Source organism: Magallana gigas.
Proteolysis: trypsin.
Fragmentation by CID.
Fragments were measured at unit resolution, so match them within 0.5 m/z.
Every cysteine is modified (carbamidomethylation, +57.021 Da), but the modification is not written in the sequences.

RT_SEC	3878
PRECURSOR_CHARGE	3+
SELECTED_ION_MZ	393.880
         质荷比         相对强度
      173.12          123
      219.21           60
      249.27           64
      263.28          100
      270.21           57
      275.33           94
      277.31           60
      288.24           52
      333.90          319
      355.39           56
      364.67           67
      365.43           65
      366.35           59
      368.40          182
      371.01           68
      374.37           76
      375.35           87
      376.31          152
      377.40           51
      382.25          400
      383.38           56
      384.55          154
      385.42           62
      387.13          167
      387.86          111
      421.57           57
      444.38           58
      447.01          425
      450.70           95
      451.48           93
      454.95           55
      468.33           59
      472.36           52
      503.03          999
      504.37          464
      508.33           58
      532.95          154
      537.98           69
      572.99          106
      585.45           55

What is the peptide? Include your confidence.
DGDLIYIDKK
Probability correct: 0.99
Alternatives: none

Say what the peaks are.
m/z 173.12: b2+
m/z 270.21: b3-H2O+
m/z 275.33: y2+
m/z 288.24: b3+
m/z 333.90: y5++
m/z 447.01: y7++
m/z 503.03: y4+
m/z 504.37: y8++
m/z 532.95: y9++